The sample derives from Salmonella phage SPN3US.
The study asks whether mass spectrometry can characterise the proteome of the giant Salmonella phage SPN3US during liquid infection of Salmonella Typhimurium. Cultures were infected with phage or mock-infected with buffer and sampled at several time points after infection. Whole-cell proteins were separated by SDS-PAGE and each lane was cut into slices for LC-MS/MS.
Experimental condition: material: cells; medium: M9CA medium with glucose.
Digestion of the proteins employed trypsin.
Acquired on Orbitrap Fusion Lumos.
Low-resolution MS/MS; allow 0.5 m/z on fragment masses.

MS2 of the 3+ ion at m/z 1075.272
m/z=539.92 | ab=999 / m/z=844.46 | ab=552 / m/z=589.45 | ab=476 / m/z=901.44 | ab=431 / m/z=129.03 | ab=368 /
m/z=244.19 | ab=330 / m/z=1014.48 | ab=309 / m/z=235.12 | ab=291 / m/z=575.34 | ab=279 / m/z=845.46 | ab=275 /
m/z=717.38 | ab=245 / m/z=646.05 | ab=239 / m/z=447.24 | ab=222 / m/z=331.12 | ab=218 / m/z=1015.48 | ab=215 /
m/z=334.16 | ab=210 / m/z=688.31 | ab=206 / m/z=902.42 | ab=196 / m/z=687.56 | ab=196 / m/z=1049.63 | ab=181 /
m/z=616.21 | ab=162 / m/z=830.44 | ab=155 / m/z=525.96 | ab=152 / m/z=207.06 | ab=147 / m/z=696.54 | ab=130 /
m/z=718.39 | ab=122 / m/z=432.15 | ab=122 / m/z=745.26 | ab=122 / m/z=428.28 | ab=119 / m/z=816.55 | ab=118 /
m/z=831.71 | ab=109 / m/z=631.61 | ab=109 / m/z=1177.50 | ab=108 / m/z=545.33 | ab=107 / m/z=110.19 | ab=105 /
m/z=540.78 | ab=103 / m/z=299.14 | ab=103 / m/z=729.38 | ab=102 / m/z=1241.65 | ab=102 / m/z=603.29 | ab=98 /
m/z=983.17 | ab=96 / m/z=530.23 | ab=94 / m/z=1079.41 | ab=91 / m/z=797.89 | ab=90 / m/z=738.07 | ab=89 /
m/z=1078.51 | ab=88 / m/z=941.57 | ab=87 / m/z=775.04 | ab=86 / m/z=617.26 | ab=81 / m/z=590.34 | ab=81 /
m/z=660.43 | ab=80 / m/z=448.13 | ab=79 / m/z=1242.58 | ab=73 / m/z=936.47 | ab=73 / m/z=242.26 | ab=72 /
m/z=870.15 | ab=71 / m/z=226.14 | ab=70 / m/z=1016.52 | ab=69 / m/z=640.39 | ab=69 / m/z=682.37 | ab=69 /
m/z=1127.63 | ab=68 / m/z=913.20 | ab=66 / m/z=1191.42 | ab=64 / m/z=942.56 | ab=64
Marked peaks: y(2) 244.19; y(3) 331.12; y(4) 432.15; y(5) 545.33; y(6) 616.21; y(7) 717.38; y(8) 830.44; y(9) 901.44; y(10) 1014.48; y(11) 1127.63; y(12) 1241.65; b(2) 242.26; b(3) 299.14; b(4) 428.28; b(5) 575.34; b(6) 688.31; b(7) 745.26; b(8) 844.46; b(9) 941.57; b(10) 1078.51; b(10) 2+ 539.92; b(11) 1177.50; b(11) 2+ 589.45; b(12) 2+ 646.05; b(13) 2+ 696.54; b(15) 2+ 797.89; b(18) 2+ 913.20; b(23) 3+ 775.04; y(1)-H2O 129.03; y(2)-H2O 226.14; b(20)-H2O 2+ 983.17; y(6) isotope 617.26; y(7) isotope 718.39; b(8) isotope 845.46; y(9) isotope 902.42; b(9) isotope 942.56; y(10) isotope 1015.48; y(12) isotope 1242.58
Possible peptides:
- KLGEFIGVPHVLTTTSGSSANLLALTALTSPK (confidence 0.99)
Elemental formula: C145H243N37O45 | Calculated monoisotopic mass: 3222.7864 Da | Backbone bonds with an ion: 25 of 31 | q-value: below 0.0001 | Observed mass: 3222.794 Da | Residues the ladder does not order: K1-L2, S16-S18, S19-A20, P31-K32